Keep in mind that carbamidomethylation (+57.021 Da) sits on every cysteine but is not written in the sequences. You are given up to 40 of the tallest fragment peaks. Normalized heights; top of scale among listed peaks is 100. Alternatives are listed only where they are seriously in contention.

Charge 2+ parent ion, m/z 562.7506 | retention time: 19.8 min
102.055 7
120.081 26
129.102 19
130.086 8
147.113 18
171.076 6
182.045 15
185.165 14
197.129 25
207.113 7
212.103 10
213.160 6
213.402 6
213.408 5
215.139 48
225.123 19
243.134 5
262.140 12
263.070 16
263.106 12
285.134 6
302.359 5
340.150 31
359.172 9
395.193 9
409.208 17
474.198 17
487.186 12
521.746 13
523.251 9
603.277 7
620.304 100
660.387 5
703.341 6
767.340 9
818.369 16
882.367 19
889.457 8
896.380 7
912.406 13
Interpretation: ELDM[Oxidation]PNFDK (confident)
Modified residues: oxidation on M4
Calculated monoisotopic mass: 1123.4856 Da
Share of listed intensity explained: 73%
Observed mass: 1123.487 Da
Order not fixed by the main ion series: E1-L2
Assignments: 147.113 = y1, 262.140 = y2, 409.208 = y3, 523.251 = y4, 620.304 = y5, 767.340 = y6, 882.367 = y7, 243.134 = b2, 129.102 = y1-H2O, 130.086 = y1-NH3, 603.277 = y5-NH3, 703.341 = y6-CH4SO, 818.369 = y7-CH4SO, 225.123 = b2-H2O, 340.150 = b3-H2O, 487.186 = b4-H2O, 102.055 = a1, 215.139 = a2, 212.103 = PN internal, 263.070 = DM[Oxidation] internal, 359.172 = PNF internal, 474.198 = PNFD internal, 120.081 = imm. F

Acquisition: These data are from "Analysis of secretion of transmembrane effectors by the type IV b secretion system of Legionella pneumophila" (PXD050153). Sample organism: Legionella pneumophila. Proteins were subjected to digestion with trypsin. Spectra from Q Exactive, fragmentation method HCD.